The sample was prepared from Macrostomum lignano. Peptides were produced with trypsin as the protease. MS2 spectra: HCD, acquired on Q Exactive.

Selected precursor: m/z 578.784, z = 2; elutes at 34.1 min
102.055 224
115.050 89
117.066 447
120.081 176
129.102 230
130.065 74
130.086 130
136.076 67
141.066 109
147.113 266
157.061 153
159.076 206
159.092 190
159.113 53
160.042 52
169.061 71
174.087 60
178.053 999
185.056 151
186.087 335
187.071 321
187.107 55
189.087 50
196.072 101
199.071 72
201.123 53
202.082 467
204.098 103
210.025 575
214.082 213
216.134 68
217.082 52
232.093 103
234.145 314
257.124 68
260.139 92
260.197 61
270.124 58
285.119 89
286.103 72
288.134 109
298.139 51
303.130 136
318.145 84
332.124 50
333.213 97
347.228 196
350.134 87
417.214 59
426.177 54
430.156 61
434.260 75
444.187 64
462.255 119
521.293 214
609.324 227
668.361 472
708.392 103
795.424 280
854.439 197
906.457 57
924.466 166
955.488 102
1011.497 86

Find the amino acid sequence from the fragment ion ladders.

Converting the precursor at m/z 578.784 (2+) to neutral mass gives 1155.553 Da.

y-ion series, C-terminus onward, starting at 19.018 (water plus a proton):
y1 147.113: +128.095 = K
y2 234.145: +87.032 = S
y3 333.213: +99.068 = V
y4 434.260: +101.047 = T
y5 521.293: +87.033 = S
y6 668.361: +147.068 = F
y7 854.439: +186.078 = W
y8 955.488: +101.049 = T
Interval from the last y ion to the full peptide (MH+): 201.07 = a gap (could be N + S, in either order)

b series, N-terminal end first, starting from the mass of a proton (1.007):
b2 202.082: +201.075 = a gap (could be N + S, in either order)
b3 303.130: +101.048 = T

Result: [gap 201.075]TWFSTVSK, incomplete where a mass is shown.

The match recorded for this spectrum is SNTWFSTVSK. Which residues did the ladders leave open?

201.075 Da is SN, whose residues add up to 201.075.
Peptide mass: 1155.556 Da (calculated).

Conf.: near certain, 99%
Peak annotations: 668.361 = y6+; 202.082 = b2+; 234.145 = y2+; 147.113 = y1+; 129.102 = y1-H2O+; 521.293 = y5+; 854.439 = y7+; 159.092 = Imm-W; 120.081 = Imm-F; 185.056 = b2-NH3+; 303.130 = b3+; 130.086 = y1-NH3+; 955.488 = y8+; 333.213 = y3+; 285.119 = b3-H2O+; 434.260 = y4+; 286.103 = b3-NH3+; 216.134 = y2-H2O+; 174.087 = a2+